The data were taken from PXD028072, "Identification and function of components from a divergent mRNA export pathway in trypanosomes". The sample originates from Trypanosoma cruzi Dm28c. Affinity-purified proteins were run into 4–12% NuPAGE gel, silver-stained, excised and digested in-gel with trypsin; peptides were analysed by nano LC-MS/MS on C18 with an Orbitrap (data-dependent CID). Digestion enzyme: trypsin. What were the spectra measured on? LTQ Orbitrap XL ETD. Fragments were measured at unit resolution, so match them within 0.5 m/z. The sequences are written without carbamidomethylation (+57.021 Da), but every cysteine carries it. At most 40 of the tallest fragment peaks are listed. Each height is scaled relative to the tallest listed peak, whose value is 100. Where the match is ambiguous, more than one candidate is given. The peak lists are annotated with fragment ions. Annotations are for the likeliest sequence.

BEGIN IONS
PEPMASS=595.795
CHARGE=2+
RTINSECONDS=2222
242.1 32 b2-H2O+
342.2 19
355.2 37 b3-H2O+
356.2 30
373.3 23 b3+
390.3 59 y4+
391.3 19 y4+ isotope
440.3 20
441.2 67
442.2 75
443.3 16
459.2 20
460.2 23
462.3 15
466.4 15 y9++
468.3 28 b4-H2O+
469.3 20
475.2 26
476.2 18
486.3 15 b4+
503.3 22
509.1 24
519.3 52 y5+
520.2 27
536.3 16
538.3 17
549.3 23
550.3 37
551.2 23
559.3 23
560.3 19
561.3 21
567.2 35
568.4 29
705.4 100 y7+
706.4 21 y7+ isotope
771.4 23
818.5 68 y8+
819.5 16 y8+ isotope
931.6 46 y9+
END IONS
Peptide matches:
#1 QMILDAEASGR, 99%
Formula: C48H83N15O18S | Calculated monoisotopic mass: 1189.5761 Da | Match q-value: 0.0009 | Observed mass: 1189.575 Da | Order taken from the database: Q1-M2, D5-A6, A8-R11